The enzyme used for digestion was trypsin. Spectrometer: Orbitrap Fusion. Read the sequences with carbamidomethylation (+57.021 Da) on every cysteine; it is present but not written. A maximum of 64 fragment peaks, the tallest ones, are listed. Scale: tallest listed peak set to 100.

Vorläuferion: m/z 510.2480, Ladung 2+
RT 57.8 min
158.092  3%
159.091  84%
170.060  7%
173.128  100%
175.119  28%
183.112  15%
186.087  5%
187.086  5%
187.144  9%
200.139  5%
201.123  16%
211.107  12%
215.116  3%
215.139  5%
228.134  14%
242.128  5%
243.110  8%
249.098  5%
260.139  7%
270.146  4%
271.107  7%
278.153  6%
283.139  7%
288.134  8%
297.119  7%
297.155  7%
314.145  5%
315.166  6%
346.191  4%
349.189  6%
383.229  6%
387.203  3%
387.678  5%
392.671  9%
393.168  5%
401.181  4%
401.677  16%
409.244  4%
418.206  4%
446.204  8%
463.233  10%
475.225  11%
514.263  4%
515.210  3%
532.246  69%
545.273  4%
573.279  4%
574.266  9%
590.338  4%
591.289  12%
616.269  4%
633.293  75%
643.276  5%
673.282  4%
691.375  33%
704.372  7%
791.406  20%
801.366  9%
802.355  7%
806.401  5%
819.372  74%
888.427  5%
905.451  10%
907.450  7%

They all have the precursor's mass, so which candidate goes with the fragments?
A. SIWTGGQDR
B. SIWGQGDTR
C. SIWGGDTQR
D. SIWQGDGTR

A
Series b and y, matched ions: 9 for A, 5 for B, 6 for C and 5 for D.

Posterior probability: 0.99
Ion assignments: 158.092 [y1-NH3], 159.091 [imm(W)], 173.128 [a2], 175.119 [y1], 183.112 [b2-H2O], 186.087 [GQ internal], 201.123 [b2], 243.110 [GGQ internal], 260.139 [WT-CO internal], 288.134 [WT internal], 387.203 [b3], 401.181 [y3-NH3], 401.677 [y7-NH3^2], 418.206 [y3], 475.225 [y4], 532.246 [y5], 545.273 [b5], 616.269 [y6-NH3], 633.293 [y6], 801.366 [y7-H2O], 819.372 [y7]
Probable second peptide in the scan: LNSLQNAMK (2+), giving 228.134 [b2], 278.153 [y2], 315.166 [b3], 349.189 [y3], 463.233 [y4], 591.289 [y5], 704.372 [y6], 791.406 [y7], 905.451 [y8]